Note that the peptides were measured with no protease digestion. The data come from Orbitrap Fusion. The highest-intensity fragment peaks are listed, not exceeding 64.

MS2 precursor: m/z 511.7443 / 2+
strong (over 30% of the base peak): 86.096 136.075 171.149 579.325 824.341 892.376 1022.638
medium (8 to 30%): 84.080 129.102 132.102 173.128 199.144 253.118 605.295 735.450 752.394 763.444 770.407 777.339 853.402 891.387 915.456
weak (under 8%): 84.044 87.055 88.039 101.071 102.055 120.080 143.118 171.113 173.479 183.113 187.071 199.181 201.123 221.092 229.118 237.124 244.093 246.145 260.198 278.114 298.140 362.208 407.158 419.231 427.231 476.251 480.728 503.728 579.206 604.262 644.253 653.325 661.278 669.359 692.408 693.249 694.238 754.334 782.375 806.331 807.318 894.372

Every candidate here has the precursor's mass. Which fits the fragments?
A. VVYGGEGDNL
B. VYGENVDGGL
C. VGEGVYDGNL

A, VVYGGEGDNL. Matched fragment ions of the b and y series: 12 for A, 4 for B and 5 for C.

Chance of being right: 99%
Peak assignments:
y1	132.10
y2	246.15
y6	604.26
y7	661.28
y8	824.34
b2	199.14
b3	362.21
b4	419.23
b5	476.25
b6	605.30
b8	777.34
b9	891.39
y2-NH3	229.12
y7-NH3	644.25
y8-H2O	806.33
y8-NH3	807.32
a2	171.15
internal GE	187.07
internal YG	221.09
internal GGE	244.09
internal YGG	278.11
internal YGGE	407.16
imm(E-H2O)	84.04
imm(L/I)	86.10
imm(N)	87.06
imm(D)	88.04
imm(E)	102.06
imm(Y)	136.08